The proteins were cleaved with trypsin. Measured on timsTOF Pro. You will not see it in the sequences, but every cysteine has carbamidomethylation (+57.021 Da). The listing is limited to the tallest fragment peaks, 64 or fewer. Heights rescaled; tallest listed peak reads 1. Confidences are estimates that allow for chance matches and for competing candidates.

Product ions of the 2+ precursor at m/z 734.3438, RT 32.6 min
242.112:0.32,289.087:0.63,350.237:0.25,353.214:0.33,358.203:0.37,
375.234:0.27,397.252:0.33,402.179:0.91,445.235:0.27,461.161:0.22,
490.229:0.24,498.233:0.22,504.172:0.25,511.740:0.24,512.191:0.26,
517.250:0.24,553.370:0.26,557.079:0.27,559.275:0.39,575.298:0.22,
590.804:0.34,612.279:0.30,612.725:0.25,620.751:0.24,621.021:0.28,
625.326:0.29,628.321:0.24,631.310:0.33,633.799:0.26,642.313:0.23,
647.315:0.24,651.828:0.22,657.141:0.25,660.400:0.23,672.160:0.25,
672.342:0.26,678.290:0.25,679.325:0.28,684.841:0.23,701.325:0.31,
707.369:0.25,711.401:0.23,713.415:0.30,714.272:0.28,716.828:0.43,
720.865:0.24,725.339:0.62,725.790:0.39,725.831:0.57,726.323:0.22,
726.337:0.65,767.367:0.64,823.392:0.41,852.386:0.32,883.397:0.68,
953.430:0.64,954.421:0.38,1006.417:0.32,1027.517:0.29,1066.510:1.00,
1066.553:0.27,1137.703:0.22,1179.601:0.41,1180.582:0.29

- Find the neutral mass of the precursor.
  1466.673 Da, calculated as (m/z − 1.00728) × 2.

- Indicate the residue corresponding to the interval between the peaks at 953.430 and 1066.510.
  The residue mass of leucine or isoleucine (L/I) is 113.084, which matches the gap of 113.080.

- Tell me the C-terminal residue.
  Lysine, symbol K.

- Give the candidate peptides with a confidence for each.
  CQLLADHANSPNK (near certain)

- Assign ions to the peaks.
  358.203 y3, 445.235 y4, 559.275 y5, 767.367 y7, 953.430 y9, 1066.510 y10, 1179.601 y11, 402.179 b3, 701.325 b6, 498.233 b4-17, 1006.417 b9-17, 725.339 precursor-18(2+), 725.831 precursor-17(2+), 726.337 precursor-17(2+) isotope

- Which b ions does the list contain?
  b3 and b6.

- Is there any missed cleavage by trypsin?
  No missed cleavages.